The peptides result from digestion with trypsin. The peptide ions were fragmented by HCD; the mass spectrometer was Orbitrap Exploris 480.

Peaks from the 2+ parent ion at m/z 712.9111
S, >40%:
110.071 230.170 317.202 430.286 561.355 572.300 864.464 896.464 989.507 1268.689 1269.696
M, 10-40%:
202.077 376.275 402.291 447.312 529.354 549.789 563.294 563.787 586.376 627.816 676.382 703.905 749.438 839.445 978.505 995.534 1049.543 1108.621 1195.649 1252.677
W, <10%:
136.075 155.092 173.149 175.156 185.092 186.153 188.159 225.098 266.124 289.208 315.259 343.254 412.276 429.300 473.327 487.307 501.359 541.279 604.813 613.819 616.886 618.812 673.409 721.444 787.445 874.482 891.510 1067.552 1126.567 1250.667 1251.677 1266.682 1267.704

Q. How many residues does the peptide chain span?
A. Residues: 9.

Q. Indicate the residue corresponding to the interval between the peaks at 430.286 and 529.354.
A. Measured gap 99.068 versus residue mass 99.068: a match to valine (V).

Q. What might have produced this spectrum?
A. (tmt)-SIVGYDNAK(tmt) (99%)

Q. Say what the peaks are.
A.
230.170  whole tag
896.464  y6
430.286  b2
561.355  y3
317.202  b1
864.464  b6
995.534  y7
529.354  b3
376.275  y1
586.376  b4
402.291  a2
676.382  y4
703.905  prec-H2O++
978.505  b7
447.312  y2
1108.621  y8
1049.543  b8
839.445  y5
749.438  b5
501.359  a3
289.208  a1
721.444  a5
412.276  b2-H2O
136.075  immonium Y
429.300  y2-H2O